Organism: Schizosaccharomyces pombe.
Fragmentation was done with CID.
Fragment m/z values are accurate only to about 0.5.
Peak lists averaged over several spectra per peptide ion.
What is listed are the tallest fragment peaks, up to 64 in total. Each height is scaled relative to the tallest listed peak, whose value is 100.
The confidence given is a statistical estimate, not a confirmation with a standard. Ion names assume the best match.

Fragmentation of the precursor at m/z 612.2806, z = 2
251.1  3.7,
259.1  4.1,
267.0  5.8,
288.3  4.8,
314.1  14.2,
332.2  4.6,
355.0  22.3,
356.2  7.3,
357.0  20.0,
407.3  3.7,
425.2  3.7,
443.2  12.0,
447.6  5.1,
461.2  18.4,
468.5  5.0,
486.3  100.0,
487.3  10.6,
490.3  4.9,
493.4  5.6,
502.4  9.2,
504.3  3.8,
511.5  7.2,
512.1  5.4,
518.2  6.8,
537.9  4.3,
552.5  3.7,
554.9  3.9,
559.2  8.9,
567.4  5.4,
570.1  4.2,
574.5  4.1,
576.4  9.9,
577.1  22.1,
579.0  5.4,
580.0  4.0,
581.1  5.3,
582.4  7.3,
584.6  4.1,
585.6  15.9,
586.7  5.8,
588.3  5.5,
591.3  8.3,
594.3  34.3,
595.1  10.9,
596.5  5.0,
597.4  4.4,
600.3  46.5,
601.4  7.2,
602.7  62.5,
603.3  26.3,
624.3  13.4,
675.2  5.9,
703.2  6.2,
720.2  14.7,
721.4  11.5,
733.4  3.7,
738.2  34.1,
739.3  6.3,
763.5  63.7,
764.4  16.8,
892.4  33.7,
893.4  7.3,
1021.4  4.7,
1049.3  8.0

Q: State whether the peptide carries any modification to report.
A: Modifications to report: none.

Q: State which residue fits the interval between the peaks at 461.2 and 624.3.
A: The difference is 163.1, which corresponds to tyrosine (Y), residue mass 163.1.

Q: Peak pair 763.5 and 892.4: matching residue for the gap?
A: The difference is 128.9, which corresponds to glutamate (E), residue mass 129.0.

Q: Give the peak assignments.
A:
- y2, 288.3
- b3-H2O, 314.1
- b3, 332.2
- b4-H2O, 443.2
- b4, 461.2
- y4, 486.3
- y4 13C, 487.3
- y8-H2O²⁺, 502.4
- y9²⁺, 554.9
- y5-H2O, 582.4
- y5, 600.3
- y5 13C, 601.4
- parent-H2O²⁺, 603.3
- b5, 624.3
- b6-H2O, 720.2
- b6, 738.2
- b6 13C, 739.3
- y6, 763.5
- y6 13C, 764.4
- y7, 892.4
- y7 13C, 893.4
- b9, 1049.3

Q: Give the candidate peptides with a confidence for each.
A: DSEEYNPTLR, probability 99%

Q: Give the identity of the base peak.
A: Peak m/z 486.3 -> y4: the last 4 residues (PTLR), charge 1+.